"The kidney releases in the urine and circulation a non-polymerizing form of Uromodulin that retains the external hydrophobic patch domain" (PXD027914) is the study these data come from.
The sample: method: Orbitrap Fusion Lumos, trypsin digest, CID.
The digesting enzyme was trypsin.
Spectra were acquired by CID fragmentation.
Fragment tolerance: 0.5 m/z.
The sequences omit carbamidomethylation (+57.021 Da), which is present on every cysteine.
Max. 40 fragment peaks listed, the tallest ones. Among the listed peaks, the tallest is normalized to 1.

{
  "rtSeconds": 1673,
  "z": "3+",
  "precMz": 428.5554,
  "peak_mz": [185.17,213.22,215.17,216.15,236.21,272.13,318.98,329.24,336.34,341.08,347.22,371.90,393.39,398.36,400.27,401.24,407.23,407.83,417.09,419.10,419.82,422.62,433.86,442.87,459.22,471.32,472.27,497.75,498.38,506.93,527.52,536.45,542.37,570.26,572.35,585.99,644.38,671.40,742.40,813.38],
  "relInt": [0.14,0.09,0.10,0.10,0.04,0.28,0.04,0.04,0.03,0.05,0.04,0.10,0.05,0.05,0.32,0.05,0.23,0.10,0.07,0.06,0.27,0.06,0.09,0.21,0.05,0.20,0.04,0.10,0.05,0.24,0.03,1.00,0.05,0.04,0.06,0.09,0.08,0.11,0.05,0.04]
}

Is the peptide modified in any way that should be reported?
No.

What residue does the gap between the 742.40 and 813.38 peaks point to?
The separation is 70.98, consistent with alanine (A) at residue mass 71.04.

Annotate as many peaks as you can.
272.13 -> y2 +PR, 471.32 -> y4 +AQ, 236.21 -> y4^2, 542.37 -> y5 +A, 329.24 -> y6^2 +D, 570.26 -> b5, 742.40 -> b7 +GD, 371.90 -> b7^2, 813.38 -> b8 +A, 407.23 -> b8^2, 506.93 -> b10^2 +AQ, 398.36 -> b8-H2O^2, 497.75 -> b10-H2O^2, 400.27 -> y3 or b3, 433.86 -> b9-H2O^2 or y9-H2O^2, 442.87 -> b9^2 or y9^2, 472.27 -> y4 M+1

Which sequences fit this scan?
YHVGLGDAAQPR
Est. probability: 0.99
Also possible: nothing close